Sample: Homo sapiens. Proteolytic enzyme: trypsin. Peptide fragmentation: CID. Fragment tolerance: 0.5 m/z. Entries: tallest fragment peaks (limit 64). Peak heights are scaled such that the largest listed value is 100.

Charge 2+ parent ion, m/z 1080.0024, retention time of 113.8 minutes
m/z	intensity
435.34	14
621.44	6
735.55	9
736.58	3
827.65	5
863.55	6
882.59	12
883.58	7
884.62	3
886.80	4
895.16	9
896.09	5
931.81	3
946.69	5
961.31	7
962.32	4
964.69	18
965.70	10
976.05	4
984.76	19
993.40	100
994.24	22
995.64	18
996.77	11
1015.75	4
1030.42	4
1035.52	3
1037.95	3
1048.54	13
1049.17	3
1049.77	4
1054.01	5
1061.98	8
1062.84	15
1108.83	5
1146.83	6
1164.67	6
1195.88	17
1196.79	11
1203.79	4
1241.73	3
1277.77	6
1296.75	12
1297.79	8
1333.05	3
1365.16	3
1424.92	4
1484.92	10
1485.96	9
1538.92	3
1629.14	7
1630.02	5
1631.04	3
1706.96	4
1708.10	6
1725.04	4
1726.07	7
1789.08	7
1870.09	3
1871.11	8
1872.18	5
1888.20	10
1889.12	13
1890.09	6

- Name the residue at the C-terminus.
  R, arginine.

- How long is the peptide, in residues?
  The peptide has 20 residues.

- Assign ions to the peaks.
  435.34 → y3
621.44 → y5
735.55 → y6
736.58 → y6 13C
863.55 → b9
882.59 → y7
883.58 → y7 13C
895.16 → y16(2+)
946.69 → b10-18
964.69 → b10
965.70 → b10 13C
993.40 → y18(2+)
995.64 → y8
996.77 → y8 13C
1108.83 → y9
1146.83 → b12-18
1164.67 → b12
1195.88 → y10
1196.79 → y10 13C
1277.77 → b13
1296.75 → y11
1297.79 → y11 13C
1424.92 → b14
1484.92 → y13
1485.96 → y13 13C
1538.92 → b15
1629.14 → y15
1630.02 → y15 13C
1706.96 → b17-18
1708.10 → b17-17
1725.04 → b17
1789.08 → y16
1888.20 → y17 or b18

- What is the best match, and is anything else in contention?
  1. SSPVC[Carbamidomethyl]GSGMTSLLM[Oxidation]NSVYPR: near certain

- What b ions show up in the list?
  b9, b10, b12, b13, b14, b15 and b17.

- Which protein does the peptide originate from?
  Peroxidasin homolog (PXDN, Q92626), residues 881 to 900.

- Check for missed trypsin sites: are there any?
  The peptide contains none.

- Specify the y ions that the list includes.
  y3, y5, y6, y7, y8, y9, y10, y11, y13, y15, y16 and y18.